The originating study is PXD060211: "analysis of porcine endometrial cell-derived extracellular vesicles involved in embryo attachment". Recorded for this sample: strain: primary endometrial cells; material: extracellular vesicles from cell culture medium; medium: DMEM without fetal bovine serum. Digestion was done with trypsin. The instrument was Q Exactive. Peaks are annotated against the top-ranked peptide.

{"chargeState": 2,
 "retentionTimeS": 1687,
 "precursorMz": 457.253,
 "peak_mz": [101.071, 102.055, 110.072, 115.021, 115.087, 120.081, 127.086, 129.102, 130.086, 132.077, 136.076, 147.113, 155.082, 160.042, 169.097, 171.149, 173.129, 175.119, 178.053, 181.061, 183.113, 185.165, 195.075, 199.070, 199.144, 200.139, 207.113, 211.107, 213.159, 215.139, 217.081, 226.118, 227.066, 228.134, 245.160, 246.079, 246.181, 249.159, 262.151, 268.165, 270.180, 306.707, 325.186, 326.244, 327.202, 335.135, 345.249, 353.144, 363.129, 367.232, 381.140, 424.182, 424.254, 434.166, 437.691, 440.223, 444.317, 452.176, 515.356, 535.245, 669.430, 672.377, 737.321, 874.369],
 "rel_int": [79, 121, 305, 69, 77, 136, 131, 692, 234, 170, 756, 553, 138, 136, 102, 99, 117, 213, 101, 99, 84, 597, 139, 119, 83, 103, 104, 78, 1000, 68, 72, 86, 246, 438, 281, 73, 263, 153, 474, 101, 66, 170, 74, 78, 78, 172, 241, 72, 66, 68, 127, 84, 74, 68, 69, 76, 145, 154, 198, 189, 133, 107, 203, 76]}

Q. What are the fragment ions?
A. {"102.055": "a1", "129.102": "y1-H2O", "130.086": "y1-NH3", "147.113": "y1", "217.081": "a2", "226.118": "GPA internal", "227.066": "b2-H2O", "246.181": "y2", "268.165": "PAV internal", "270.180": "AVV internal", "306.707": "y6++", "325.186": "GPAV internal", "345.249": "y3", "367.232": "PAVV internal", "381.140": "b4-H2O", "444.317": "y4", "452.176": "b5-H2O", "515.356": "y5", "669.430": "y7"}

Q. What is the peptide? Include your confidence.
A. EDGPAVVVK (99%)

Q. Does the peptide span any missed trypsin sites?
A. None.

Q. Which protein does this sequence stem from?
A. PZP alpha-2-macroglobulin like (PZP, A0A8D0PV72), residues 771 to 779 (shared; other genes: 40).